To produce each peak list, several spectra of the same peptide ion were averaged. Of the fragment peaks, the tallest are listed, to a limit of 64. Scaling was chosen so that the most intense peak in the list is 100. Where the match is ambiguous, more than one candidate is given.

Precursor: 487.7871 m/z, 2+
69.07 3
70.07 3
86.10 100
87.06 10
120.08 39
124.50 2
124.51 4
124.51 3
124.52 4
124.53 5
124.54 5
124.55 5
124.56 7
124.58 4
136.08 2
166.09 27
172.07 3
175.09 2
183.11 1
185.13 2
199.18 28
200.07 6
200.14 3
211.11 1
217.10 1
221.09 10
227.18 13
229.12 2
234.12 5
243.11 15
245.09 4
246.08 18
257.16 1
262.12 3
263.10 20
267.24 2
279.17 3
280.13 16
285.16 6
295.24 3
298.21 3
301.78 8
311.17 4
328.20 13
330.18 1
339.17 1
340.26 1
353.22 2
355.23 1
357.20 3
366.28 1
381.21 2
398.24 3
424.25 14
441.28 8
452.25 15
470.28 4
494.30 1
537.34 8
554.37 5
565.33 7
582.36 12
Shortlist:
1. IIAGNIINF (prob. 99%)
PTMs: none | Molecular formula: C46H75N11O12 | Theoretical neutral mass: 973.5597 Da | Share of listed intensity explained: 64% | Cleavages seen: 6 of 8 | Order not shown by the fragments: N5-I6
What each peak is:
  86.10 imm L/I
  87.06 imm N
  120.08 imm F
  166.09 y1
  172.07 internal GN
  185.13 internal IA
  199.18 a2
  227.18 b2
  243.11 internal AGN
  262.12 y2-H2O
  263.10 y2-NH3
  280.13 y2
  285.16 internal GNI
  298.21 b3
  355.23 b4
  398.24 internal GNII
  452.25 b5-NH3
  554.37 a6
  565.33 b6-NH3
  582.36 b6

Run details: Origin (species): Escherichia coli. Fragmentation: HCD.